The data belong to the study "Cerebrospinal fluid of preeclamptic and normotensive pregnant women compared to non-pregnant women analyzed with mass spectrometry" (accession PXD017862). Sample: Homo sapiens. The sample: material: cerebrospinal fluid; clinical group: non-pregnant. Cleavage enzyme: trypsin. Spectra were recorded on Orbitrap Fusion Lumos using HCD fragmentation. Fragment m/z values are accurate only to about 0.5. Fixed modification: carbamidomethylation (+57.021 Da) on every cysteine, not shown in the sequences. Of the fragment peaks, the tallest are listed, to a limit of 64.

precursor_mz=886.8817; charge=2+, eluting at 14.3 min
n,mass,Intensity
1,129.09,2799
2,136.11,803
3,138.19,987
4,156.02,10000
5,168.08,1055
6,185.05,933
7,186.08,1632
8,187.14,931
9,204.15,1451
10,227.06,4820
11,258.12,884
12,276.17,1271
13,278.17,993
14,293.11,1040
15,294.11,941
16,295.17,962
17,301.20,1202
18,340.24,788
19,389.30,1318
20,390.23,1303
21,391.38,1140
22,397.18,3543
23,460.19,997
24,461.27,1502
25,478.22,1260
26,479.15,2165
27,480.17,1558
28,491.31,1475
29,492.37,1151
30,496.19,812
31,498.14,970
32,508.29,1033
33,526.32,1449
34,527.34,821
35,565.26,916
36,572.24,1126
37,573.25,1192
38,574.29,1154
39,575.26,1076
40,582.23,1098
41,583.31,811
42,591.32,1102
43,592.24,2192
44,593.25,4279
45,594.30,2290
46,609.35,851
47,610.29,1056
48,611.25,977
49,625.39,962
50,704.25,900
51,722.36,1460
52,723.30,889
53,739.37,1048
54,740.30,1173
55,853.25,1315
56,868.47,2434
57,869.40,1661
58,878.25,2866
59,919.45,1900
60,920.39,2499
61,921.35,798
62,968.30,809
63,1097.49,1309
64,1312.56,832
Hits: {"GKDCSQEDNNVEGLAH": 0.99}
Elemental formula: C69H109N23O30S | Matched intensity: 38% | Protein match: Neurexin-1 (NRXN1, Q9ULB1) | Position in protein: 252-267 | Organism: Homo sapiens | Neutral mass: 1771.749 Da | Order not shown by the fragments: G1-K2, S5-Q6
Peaks accounted for:
| m/z | ion |
|---|---|
| 156.02 | y1 |
| 168.08 | b2-18 |
| 186.08 | b2 |
| 227.06 | y2 |
| 301.20 | b3 |
| 340.24 | y3 |
| 397.18 | y4 |
| 461.27 | b4 |
| 526.32 | y5 |
| 625.39 | y6 |
| 722.36 | y7-17 |
| 723.30 | y7-17 iso1 |
| 739.37 | y7 |
| 853.25 | y8 |
| 920.39 | b8 |
| 921.35 | b8 iso1 |
| 968.30 | y9 |
| 1097.49 | y10 |
| 1312.56 | y12 |